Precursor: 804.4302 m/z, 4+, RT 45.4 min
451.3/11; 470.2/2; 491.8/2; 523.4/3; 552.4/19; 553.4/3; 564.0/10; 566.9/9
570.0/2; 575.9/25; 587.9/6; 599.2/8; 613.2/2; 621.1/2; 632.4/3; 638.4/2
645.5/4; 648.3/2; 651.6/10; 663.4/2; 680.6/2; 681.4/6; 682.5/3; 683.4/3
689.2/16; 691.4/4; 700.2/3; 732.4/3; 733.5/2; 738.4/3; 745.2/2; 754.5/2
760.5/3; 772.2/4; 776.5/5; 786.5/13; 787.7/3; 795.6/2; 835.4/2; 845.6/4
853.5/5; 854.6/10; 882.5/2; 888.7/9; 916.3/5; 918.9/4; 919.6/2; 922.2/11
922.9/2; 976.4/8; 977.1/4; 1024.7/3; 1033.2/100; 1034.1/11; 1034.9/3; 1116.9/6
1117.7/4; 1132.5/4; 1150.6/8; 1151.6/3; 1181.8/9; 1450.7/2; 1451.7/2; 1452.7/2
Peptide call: [+304.2071]-QAEVANQETK[+304.2071]EDLPAEN[+0.9840]GETK[+304.2071]
ID confidence: 98%
Runners-up: nothing close
Intensity explained: 54% | Backbone bonds with an ion: 10 of 20 | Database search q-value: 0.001 | Taxon: Homo sapiens | Neutral mass: 3213.692 Da | Order taken from the database: Q1-V4, A5-K10, E11-D12, P14-A15
Peaks accounted for:
451.3/11 = y1; 470.2/2 = unknown; 491.8/2 = y6^2+; 523.4/3 = unknown; 552.4/19 = y2; 553.4/3 = y2 isotope; 564.0/10 = unknown; 566.9/9 = unknown
570.0/2 = unknown; 575.9/25 = y8^2+; 587.9/6 = unknown; 599.2/8 = unknown; 613.2/2 = unknown; 621.1/2 = unknown; 632.4/3 = y9^2+; 638.4/2 = unknown
645.5/4 = unknown; 648.3/2 = unknown; 651.6/10 = unknown; 663.4/2 = y3-18; 680.6/2 = unknown; 681.4/6 = y3; 682.5/3 = y3 isotope; 683.4/3 = unknown
689.2/16 = unknown; 691.4/4 = unknown; 700.2/3 = unknown; 732.4/3 = b4; 733.5/2 = unknown; 738.4/3 = y4; 745.2/2 = unknown; 754.5/2 = y11^2+
760.5/3 = unknown; 772.2/4 = unknown; 776.5/5 = unknown; 786.5/13 = b5-17; 787.7/3 = b5-17 isotope; 795.6/2 = unknown; 835.4/2 = unknown; 845.6/4 = unknown
853.5/5 = y5; 854.6/10 = b10^2+; 882.5/2 = unknown; 888.7/9 = unknown; 916.3/5 = unknown; 918.9/4 = unknown; 919.6/2 = unknown; 922.2/11 = unknown
922.9/2 = unknown; 976.4/8 = unknown; 977.1/4 = unknown; 1024.7/3 = unknown; 1033.2/100 = b13^2+; 1034.1/11 = unknown; 1034.9/3 = unknown; 1116.9/6 = unknown
1117.7/4 = unknown; 1132.5/4 = unknown; 1150.6/8 = y8; 1151.6/3 = y8 isotope; 1181.8/9 = b16^2+; 1450.7/2 = unknown; 1451.7/2 = unknown; 1452.7/2 = unknown

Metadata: Sample from Homo sapiens. Conditions of this sample: material: retina (macular punch inferior to fovea); mixed in multiplex: post-mortem interval 12 h and 18 h, 7 donors; fraction: high pH fraction 20% acetonitrile. Proteolysis: trypsin. Fragmentation: CID; instrument: Orbitrap Eclipse. The fragment scans are low resolution (about ±0.5 m/z).